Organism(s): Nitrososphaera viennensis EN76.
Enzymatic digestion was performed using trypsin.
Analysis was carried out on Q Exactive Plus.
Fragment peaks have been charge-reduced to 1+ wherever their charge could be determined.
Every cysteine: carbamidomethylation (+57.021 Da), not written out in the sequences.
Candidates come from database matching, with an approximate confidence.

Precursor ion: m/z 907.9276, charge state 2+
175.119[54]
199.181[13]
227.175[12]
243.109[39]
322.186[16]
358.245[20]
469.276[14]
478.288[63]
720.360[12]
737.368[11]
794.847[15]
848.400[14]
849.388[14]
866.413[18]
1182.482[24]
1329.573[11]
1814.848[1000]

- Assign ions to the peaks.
  y1 = 175.119; a2 = 199.181; b2 = 227.175; y2 = 322.186; b4 = 469.276; y3 = 478.288; y6 = 737.368; y13^2+ = 794.847; y7-H2O = 848.400; y7-NH3 = 849.388; y7 = 866.413; y10-NH3 = 1182.482; parent = 1814.848

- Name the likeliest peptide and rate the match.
  LLNQFSMDESGDRFR [99%]

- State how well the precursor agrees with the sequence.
  Expected m/z 907.9281; deviation -0.6 ppm.

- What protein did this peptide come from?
  Beta propeller domain containing protein (NVIE_002220, A0A060HML7), residues 471 to 485.

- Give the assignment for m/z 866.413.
  Ion: y7. m/z: 866.413. Corresponds to the last 7 residues (ESGDRFR), charge 1+.